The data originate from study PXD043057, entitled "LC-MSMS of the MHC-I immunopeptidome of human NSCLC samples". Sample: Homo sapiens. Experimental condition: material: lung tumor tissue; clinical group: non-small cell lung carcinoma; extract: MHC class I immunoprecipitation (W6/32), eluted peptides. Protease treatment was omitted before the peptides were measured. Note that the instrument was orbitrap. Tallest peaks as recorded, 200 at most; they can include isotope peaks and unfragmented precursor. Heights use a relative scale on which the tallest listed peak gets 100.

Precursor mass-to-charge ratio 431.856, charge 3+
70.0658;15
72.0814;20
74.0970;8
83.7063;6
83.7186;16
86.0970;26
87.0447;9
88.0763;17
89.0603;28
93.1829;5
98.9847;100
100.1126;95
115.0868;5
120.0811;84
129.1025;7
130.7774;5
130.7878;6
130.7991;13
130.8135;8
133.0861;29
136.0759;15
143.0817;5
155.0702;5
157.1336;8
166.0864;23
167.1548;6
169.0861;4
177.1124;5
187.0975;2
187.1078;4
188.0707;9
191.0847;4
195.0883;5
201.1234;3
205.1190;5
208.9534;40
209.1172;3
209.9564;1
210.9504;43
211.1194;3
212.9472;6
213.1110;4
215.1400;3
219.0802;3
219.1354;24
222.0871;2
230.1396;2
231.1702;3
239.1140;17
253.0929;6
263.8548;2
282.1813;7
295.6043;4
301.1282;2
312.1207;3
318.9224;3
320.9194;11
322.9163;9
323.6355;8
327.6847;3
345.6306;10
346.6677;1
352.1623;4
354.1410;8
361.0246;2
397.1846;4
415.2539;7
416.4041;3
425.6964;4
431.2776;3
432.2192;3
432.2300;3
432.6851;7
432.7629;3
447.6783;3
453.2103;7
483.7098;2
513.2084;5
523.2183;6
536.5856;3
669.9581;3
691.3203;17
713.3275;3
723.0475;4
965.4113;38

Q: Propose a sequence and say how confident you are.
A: THDVPYHDYF (0.99)

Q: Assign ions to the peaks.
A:
70.0658 P immonium
72.0814 V immonium
120.0811 F immonium
136.0759 Y immonium
166.0864 y1
211.1194 a2
239.1140 b2
352.1623 internal-HDV
354.1410 b3
425.6964 b7++
453.2103 b4
513.2084 internal-PYHD
713.3275 b6
965.4113 b8

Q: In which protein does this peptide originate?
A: Protein Aster-B (GRAMD1B, Q3KR37), residues 469 to 478; the same sequence is also encoded elsewhere (other genes: 1).